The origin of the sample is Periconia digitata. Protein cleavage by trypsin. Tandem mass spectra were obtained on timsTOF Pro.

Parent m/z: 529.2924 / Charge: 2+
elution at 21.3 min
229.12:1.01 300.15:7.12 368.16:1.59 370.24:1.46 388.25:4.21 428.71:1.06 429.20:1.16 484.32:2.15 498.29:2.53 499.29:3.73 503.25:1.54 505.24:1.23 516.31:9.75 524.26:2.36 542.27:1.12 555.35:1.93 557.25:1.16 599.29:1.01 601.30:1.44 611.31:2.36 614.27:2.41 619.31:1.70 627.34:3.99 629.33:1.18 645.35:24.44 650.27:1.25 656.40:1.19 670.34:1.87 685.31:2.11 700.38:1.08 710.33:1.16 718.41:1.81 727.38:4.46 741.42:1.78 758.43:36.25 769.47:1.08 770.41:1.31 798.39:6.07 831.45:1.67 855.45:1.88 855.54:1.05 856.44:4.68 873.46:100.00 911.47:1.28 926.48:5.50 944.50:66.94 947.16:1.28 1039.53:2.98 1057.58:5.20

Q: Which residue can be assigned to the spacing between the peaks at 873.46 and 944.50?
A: The spacing comes out at 71.04. That corresponds to alanine (A), residue mass 71.04.

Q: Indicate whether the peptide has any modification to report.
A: The answer is no.

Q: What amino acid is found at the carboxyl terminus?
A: That is lysine (K).

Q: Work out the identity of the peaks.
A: 388.25 is y3 +QLK, 516.31 is y4 +Q, 645.35 is y5 +E, 758.43 is y6 +L, 873.46 is y7 +D, 944.50 is y8 +A, 300.15 is b3 +LAD, 542.27 is b5 +LE, 670.34 is b6 +Q, 798.39 is b7 +Q, 911.47 is b8 +L, 370.24 is y3-H2O, 499.29 is y4-NH3, 627.34 is y5-H2O, 741.42 is y6-NH3, 855.45 is y7-H2O, 856.44 is y7-NH3, 428.71 is y7-NH3++, 926.48 is y8-H2O, 524.26 is b5-H2O, 1057.58 is p, 229.12 is internal DL, 429.20 is internal ADLE

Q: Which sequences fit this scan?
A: LADLEQQLK
Conf.: 99%

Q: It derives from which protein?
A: Uncharacterized protein (PDIGIT_LOCUS7175, A0A9W4UFV2), residues 741 to 749.

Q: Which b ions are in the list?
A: b3, b5, b6, b7 and b8.

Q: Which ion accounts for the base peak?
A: It is y7 at m/z 873.46: the last 7 residues (DLEQQLK), charge 1+.